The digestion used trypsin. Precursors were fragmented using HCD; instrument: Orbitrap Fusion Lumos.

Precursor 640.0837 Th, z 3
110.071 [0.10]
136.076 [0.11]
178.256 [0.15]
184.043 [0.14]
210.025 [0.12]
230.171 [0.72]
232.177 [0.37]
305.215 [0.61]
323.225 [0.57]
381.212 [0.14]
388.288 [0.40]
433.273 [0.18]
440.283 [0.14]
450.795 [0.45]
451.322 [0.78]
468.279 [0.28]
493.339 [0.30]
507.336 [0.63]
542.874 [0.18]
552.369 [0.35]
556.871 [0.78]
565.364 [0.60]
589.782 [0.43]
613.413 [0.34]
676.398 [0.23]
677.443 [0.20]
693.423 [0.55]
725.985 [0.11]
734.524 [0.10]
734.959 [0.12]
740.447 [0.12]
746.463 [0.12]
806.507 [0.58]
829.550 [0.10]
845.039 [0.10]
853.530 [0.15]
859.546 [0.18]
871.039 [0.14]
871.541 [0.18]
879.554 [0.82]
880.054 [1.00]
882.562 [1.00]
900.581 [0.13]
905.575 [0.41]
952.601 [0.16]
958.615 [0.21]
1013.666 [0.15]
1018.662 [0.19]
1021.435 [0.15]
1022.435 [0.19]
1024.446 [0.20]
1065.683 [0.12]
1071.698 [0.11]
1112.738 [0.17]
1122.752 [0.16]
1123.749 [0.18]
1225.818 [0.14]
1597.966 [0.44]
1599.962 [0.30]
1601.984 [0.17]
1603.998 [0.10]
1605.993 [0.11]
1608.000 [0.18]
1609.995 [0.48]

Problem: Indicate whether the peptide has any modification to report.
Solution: The answer is yes: a TMTpro tag on the N-terminus, a TMTpro tag on K2 and a TMTpro tag on K8.

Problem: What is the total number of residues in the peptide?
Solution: Length: 8 residues.

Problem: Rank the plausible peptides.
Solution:
1. [TMTpro]-YK[TMTpro]IVLQNK[TMTpro]	0.99

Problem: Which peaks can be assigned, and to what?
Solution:
  556.871 b4(2+)
  451.322 y1
  507.336 b3(2+)
  305.215 whole tag
  565.364 y2
  806.507 y4
  693.423 y3
  450.795 b2(2+)
  905.575 y5
  613.413 b5(2+)
  468.279 b1
  676.398 y3-17
  677.443 b6(2+)
  1018.662 y6
  1112.738 b4
  1013.666 b3
  440.283 a1
  1225.818 b5
  900.581 b2
  136.076 imm. Y
  725.985 y7(2+)

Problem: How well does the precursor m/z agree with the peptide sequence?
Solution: The m/z calculates to 640.0817, so the error is +3.1 ppm.

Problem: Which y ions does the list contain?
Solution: y1, y2, y3, y4, y5, y6 and y7.